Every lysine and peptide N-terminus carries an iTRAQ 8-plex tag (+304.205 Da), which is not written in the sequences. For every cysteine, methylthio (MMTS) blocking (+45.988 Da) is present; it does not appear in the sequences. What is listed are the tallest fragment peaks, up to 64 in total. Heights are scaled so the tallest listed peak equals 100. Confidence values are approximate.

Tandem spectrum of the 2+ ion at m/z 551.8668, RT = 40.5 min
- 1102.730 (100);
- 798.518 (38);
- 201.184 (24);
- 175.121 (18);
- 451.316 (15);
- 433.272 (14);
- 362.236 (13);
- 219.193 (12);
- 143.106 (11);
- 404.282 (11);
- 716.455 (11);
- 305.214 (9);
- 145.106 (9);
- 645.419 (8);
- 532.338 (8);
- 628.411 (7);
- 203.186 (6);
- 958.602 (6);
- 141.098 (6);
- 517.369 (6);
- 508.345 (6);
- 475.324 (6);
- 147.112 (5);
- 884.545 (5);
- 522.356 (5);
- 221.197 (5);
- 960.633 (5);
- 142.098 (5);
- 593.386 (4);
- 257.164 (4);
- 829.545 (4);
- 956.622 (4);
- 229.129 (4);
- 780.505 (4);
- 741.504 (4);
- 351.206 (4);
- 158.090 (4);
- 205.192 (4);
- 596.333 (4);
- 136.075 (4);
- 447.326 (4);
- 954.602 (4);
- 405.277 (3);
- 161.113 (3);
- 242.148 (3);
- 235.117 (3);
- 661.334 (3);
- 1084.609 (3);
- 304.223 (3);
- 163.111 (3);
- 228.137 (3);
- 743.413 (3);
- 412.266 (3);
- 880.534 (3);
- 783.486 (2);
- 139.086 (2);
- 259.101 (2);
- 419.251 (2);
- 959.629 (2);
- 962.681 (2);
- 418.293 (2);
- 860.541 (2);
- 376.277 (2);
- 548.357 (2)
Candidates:
#1 GIGLAIVR - 99%
Modifications: only the fixed ones | Theoretical neutral mass: 1101.7177 Da | Error: +1.2 ppm | Explained intensity: 41% | Cleavages seen: 7 of 7 | Observed mass: 1101.719 Da
Peak assignments:
- 1102.730: p
- 175.121: y(1)
- 362.236: b(1)
- 716.455: b(5)
- 305.214: tag ion
- 645.419: b(4)
- 532.338: b(3)
- 628.411: y(6)
- 475.324: b(2)
- 257.164: y(2)-NH3
- 829.545: b(6)
- 741.504: y(7)
- 158.090: y(1)-NH3
- 447.326: a(2)

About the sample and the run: Derived from Homo sapiens. The study examines how the proteome of the human lung adenocarcinoma cell line Calu-3 changes on SARS-CoV-2 infection. Infection was done with and without calpeptin, a cysteine protease inhibitor that acts on the viral protease Mpro and on host cathepsin L and calpain. Each sample was fractionated, apparently by cation exchange, and the fractions were analysed by LC-MS/MS. Experimental condition: strain: Calu-3; material: cells. Protein digestion was performed with trypsin. Mass spectrometer: TripleTOF 5600.